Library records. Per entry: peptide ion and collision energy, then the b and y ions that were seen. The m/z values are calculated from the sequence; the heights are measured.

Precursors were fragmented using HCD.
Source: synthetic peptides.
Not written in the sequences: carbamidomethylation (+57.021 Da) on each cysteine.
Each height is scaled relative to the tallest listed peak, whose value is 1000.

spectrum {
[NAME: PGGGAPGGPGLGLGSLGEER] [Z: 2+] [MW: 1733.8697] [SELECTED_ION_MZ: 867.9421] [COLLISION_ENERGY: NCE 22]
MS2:
    175.1190 ... 118 = y1
    212.1030 ... 71 = b3
    269.1244 ... 74 = b4
    304.1616 ... 118 = y2
    340.1616 ... 1000 = b5
    437.2143 ... 60 = b6
    490.2256 ... 74 = y4
    494.2358 ... 53 = b7
    551.2573 ... 160 = b8
    603.3097 ... 37 = y5
    698.3650 ... 812 = y15 2+
    733.8835 ... 42 = y16 2+
    747.3632 ... 145 = y7
    762.3943 ... 34 = y17 2+
    790.9050 ... 76 = y18 2+
    818.4155 ... 134 = b11
    819.4157 ... 84 = y19 2+
    860.4472 ... 127 = y8
    917.4687 ... 238 = y9
    988.5211 ... 61 = b13
    1184.6270 ... 131 = y12
    1241.6484 ... 73 = y13
    1245.6586 ... 31 = b16
    1298.6699 ... 45 = y14
    1395.7227 ... 593 = y15
    1431.7227 ... 36 = b18
}

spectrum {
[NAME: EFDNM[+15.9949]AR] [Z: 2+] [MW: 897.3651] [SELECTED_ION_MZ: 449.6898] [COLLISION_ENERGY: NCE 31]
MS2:
    175.1190 ... 633 = y1
    246.1561 ... 683 = y2
    507.2344 ... 603 = y4
    622.2614 ... 1000 = y5
}

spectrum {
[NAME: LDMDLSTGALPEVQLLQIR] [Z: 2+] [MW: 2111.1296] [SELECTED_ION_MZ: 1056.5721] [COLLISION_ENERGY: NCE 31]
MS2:
    175.1190 ... 59 = y1
    229.1183 ... 100 = b2
    288.2030 ... 44 = y2
    360.1588 ... 45 = b3
    416.2616 ... 66 = y3
    475.1857 ... 198 = b4
    529.3456 ... 48 = y4
    548.3297 ... 15 = y9 2+
    588.2698 ... 56 = b5
    642.4297 ... 40 = y5
    675.3018 ... 23 = b6
    770.4883 ... 79 = y6
    776.3495 ... 6 = b7
    833.3710 ... 11 = b8
    869.5567 ... 70 = y7
    904.4081 ... 69 = b9
    998.5993 ... 16 = y8
    1017.4921 ... 20 = b10
    1095.6521 ... 1000 = y9
    1208.7361 ... 198 = y10
    1279.7732 ... 69 = y11
    1336.7947 ... 186 = y12
    1437.8424 ... 112 = y13
    1524.8744 ... 129 = y14
    1637.9585 ... 13 = y15
}

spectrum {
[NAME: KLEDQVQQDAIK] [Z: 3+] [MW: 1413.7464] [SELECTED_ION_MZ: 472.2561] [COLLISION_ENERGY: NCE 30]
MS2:
    147.1128 ... 615 = y1
    242.1863 ... 360 = b2
    260.1969 ... 481 = y2
    307.6609 ... 85 = b5 2+
    331.2340 ... 231 = y3
    371.2289 ... 705 = b3
    401.2269 ... 52 = y7 2+
    446.2609 ... 332 = y4
    486.2558 ... 371 = b4
    574.3195 ... 600 = y5
    614.3144 ... 1000 = b5
    702.3781 ... 615 = y6
    713.3828 ... 461 = b6
    801.4465 ... 63 = y7
}